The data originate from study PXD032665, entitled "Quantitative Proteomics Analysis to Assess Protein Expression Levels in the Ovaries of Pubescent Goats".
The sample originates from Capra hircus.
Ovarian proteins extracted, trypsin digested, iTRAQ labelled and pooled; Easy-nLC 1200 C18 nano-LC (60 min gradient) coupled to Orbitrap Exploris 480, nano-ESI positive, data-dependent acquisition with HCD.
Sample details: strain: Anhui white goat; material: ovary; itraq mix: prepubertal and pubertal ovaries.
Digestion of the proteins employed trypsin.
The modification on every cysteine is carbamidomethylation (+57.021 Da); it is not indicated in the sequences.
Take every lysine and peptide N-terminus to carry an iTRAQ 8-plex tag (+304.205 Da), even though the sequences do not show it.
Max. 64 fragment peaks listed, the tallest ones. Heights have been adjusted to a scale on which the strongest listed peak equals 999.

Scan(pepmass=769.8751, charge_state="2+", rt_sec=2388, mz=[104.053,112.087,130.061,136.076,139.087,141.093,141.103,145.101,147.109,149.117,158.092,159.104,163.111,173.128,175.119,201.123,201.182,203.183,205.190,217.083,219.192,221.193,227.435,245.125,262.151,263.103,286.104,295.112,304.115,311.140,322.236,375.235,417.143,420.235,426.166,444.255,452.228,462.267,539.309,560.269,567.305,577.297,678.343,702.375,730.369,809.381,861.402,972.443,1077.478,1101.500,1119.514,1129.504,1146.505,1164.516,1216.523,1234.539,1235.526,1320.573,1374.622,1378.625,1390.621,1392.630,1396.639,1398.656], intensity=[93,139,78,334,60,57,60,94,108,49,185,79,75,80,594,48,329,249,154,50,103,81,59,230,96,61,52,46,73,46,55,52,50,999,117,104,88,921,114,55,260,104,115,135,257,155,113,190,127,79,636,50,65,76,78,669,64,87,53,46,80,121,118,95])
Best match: DFYMTDSISR (99%)
Mods: only the fixed ones
Monoisotopic mass: 1537.7389 Da
Backbone bonds with an ion: 9 of 9
Residues the ladder does not order: none
What each peak is: 104.05: immonium M, 112.09: immonium R-NH3, 136.08: immonium Y, 158.09: y1-NH3, 173.13: int(SI-CO), 175.12: y1, 201.12: int(SI), 217.08: int(TD), 245.13: y2-NH3, 262.15: y2, 286.10: int(TDS-H2O), 295.11: int(YM), 304.12: int(TDS), 311.14: int(FY), 375.24: y3, 420.24: b1, 444.26: y4-H2O, 462.27: y4, 539.31: a2, 567.31: b2, 577.30: y5, 678.34: y6, 702.38: a3, 730.37: b3, 809.38: y7, 861.40: b4, 972.44: y8, 1077.48: b6, 1101.50: y9-H2O, 1119.51: y9, 1146.51: b7-H2O, 1164.52: b7